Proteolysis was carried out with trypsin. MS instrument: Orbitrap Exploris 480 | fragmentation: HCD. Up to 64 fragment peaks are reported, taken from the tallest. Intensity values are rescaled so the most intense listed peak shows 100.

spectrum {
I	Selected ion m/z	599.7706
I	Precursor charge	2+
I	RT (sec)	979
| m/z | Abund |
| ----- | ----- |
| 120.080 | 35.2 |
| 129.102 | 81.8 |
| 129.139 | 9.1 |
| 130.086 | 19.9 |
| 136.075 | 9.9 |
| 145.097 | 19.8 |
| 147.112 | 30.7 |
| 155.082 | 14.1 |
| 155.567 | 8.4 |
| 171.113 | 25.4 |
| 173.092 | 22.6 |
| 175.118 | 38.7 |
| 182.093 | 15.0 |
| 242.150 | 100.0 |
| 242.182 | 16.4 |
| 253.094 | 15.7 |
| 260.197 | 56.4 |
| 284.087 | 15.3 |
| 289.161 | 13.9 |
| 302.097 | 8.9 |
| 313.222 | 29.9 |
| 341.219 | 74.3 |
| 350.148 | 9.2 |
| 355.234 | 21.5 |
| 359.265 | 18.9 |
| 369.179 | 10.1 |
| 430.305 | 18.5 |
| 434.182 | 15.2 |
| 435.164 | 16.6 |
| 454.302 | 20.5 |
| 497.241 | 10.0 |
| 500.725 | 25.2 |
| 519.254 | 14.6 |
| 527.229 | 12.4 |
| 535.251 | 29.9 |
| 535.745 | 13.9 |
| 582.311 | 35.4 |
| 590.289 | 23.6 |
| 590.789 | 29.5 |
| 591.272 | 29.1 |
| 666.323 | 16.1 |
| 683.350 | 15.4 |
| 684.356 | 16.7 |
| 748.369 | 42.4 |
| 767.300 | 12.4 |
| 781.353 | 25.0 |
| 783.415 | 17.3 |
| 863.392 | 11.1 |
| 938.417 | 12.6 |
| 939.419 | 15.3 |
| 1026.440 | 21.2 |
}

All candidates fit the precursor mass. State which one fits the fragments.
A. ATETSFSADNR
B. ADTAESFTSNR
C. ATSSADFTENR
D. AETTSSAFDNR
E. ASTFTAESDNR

Answer: C
Matching the b and y ions to the spectrum gives 4 for A, 2 for B, 8 for C, 2 for D and 3 for E.

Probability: 0.99
Explained peaks:
* 175.118 = y1
* 289.161 = y2
* 519.254 = y4
* 666.323 = y5
* 781.353 = y6
* 939.419 = y8
* 1026.440 = y9
* 173.092 = b2
* 155.082 = b2-H2O
* 145.097 = a2
* 120.080 = immonium F